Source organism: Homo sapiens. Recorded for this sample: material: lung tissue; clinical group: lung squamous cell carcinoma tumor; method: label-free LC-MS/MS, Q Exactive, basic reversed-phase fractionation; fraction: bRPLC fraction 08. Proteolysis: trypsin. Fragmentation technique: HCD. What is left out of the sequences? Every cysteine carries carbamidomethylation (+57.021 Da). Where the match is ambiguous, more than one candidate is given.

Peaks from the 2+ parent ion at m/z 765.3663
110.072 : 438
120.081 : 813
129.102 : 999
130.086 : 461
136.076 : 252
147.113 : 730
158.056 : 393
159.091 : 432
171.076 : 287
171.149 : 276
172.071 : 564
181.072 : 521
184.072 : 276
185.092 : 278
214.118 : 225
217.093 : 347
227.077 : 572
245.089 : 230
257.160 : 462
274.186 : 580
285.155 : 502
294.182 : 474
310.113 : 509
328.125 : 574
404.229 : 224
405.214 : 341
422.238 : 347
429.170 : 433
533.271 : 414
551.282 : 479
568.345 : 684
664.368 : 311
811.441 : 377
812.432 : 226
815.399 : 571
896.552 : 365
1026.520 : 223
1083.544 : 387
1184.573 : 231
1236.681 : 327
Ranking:
1. (carb)-GGSTTGSQFLEQFK	confident, 99%
Chemical formula: C66H100N18O24
Error: +1.5 ppm
Intensity explained: 55%
Cleavages seen: 11 of 13
Protein match: Ubiquitin-associated protein 2-like (UBAP2L, Q14157)
Species: Homo sapiens
Annotated peaks:
120.081,imm. F
129.102,y1-18
130.086,y1-17
147.113,y1
158.056,b2
217.093,a3
227.077,b3-18
245.089,b3
294.182,y2
328.125,b4-18
404.229,y3-18
405.214,y3-17
422.238,y3
429.170,b5-18
533.271,y4-18
551.282,y4
664.368,y5
811.441,y6
1026.520,y8
1083.544,y9
1184.573,y10